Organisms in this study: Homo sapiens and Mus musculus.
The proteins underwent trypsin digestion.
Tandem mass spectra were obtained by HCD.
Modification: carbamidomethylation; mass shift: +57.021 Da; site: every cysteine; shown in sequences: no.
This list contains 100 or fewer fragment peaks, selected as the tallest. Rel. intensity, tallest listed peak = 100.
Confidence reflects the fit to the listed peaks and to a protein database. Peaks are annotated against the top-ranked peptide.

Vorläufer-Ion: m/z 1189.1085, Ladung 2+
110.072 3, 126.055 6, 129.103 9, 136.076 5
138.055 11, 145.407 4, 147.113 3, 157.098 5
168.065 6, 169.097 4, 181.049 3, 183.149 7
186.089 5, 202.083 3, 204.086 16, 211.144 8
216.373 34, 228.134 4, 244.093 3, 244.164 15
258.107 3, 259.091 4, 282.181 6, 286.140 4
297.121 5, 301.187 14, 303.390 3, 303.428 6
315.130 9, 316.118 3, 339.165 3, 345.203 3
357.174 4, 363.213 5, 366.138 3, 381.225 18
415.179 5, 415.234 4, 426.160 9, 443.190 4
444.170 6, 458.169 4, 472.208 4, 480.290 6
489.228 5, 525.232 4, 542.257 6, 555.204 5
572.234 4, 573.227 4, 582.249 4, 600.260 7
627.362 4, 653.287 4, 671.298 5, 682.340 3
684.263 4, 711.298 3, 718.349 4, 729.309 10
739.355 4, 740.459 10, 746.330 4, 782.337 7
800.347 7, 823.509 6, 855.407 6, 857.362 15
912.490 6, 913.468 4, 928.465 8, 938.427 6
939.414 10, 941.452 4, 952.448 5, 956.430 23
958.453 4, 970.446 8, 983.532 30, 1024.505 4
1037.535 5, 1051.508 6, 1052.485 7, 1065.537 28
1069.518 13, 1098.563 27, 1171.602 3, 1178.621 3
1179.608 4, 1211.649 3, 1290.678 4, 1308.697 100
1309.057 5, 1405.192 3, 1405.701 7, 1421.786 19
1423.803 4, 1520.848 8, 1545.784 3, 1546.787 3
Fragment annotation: [(147.11, "y_1+"), (244.16, "y_2+"), (381.23, "y_3+"), (480.29, "y_4+"), (627.36, "y_5+"), (740.46, "y_6+"), (912.49, "y_8+"), (983.53, "y_9+"), (1098.56, "y_10+"), (1211.65, "y_11+"), (1308.70, "y_12+"), (1421.79, "y_13+"), (1520.85, "y_14+"), (157.10, "b_2+"), (286.14, "b_3+"), (415.18, "b_4+"), (472.21, "b_5+"), (600.26, "b_6+"), (729.31, "b_7+"), (857.36, "b_8+"), (956.43, "b_9+"), (1069.52, "b_10+"), (363.21, "y_3-H2O+"), (1290.68, "y_12-H2O+"), (1037.54, "y_19-H2O++"), (582.25, "b_6-H2O+"), (711.30, "b_7-H2O+"), (938.43, "b_9-H2O+"), (939.41, "b_9-NH3+"), (1051.51, "b_10-H2O+"), (1052.49, "b_10-NH3+"), (129.10, "a_2+"), (183.15, "internal IP-CO"), (186.09, "internal GQ"), (211.14, "internal IP"), (228.13, "internal QV"), (244.09, "internal N(+0.98)AG"), (258.11, "internal QE"), (259.09, "internal EE"), (297.12, "internal EGQ-H2O"), (315.13, "internal EGQ"), (339.17, "internal EQV-H2O"), (357.17, "internal EQV"), (443.19, "internal GQEQ"), (444.17, "internal EEGQ"), (110.07, "imm. H")]
Rank 1: GVEEGQEQVIPIN(+0.98)AGDLFVHPK
Chance of being right: 99%
Lower-ranked matches: -
Modifications: deamidation on N13
Elemental formula: C106H165N27O35
Calculated monoisotopic mass: 2376.1961 Da
Share of listed intensity explained: 58%
Bond coverage: 19 of 21
From protein: Chymotrypsin-like elastase family member 3B (Cela3b, Q9CQ52)
Position in protein: 90-111
Neutral mass: 2376.202 Da